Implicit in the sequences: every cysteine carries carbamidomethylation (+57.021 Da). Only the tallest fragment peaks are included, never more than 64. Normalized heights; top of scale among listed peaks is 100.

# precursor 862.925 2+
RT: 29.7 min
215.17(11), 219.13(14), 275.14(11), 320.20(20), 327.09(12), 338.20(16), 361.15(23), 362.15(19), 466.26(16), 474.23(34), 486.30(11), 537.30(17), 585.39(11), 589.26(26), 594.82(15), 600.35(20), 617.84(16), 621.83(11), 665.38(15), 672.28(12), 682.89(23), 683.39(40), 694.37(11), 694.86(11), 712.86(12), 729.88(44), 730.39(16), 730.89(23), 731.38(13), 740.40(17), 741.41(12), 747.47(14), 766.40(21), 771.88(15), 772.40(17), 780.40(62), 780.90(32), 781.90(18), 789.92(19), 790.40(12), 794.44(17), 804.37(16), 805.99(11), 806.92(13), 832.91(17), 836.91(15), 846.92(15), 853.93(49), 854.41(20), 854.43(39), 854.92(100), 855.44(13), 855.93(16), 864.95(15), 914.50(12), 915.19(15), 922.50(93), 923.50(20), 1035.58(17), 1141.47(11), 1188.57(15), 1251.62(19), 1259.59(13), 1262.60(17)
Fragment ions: 338.20 = y3; 466.26 = y4; 537.30 = y5; 665.38 = y6; 794.44 = y7; 922.50 = y8; 1035.58 = y9; 1251.62 = y11; 682.89 = y12++; 740.40 = y13++; 805.99 = y14++; 361.15 = b3; 474.23 = b4; 589.26 = b5; 1188.57 = b10; 1259.59 = b11; 729.88 = b13++; 780.40 = b14++; 320.20 = y3-H2O; 672.28 = b6-H2O; 914.50 = b8-NH3; 853.93 = precursor-H2O++; 923.50 = y8 13C
Top hit: NMDLDTIKEKAQATF
Estimated confidence: 99%
Monoisotopic mass: 1723.8451 Da
Backbone bonds with an ion: 14 of 14
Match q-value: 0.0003
Species: Homo sapiens
Neutral mass: 1723.835 Da
Peptide ends: one end was not made by the enzyme
Order not shown by the fragments: none

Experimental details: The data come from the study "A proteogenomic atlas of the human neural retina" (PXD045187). The sample under study is from Homo sapiens. Sample details: material: neural retina; clinical group: healthy (no visual impairment). Protease for the digest: chymotrypsin. MS/MS acquired on timsTOF Pro 2. MS2 resolution: low (0.5 m/z tolerance).